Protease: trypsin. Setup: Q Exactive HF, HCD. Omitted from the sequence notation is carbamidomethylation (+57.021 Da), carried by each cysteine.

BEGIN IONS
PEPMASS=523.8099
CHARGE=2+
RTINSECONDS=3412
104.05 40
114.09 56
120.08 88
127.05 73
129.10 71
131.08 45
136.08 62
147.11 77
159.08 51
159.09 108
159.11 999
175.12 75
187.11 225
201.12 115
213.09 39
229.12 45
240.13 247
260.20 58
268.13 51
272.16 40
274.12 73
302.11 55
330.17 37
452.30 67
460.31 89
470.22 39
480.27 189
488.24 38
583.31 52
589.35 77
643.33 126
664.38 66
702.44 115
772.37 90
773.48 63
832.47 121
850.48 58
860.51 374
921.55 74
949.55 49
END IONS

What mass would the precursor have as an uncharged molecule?
The value is 1045.605 Da, the product of (m/z − 1.00728) and 2.

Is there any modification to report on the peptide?
No modification to report.

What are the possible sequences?
SVSALESLLK (confident)

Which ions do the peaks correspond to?
y1-H2O+	129.10
int(SA-CO)	131.08
y1+	147.11
int(SA)	159.08
a2+	159.11
b2+	187.11
int(SL)	201.12
y2+	260.20
int(SAL)	272.16
int(LES)	330.17
y4+	460.31
y5+	589.35
y6+	702.44
y7+	773.48
y8+	860.51

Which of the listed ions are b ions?
b2.

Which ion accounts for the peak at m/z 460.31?
m/z 460.31 represents y4+, namely the last 4 residues (SLLK), charge 1+.

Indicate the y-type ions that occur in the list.
y1, y2, y4, y5, y6, y7 and y8.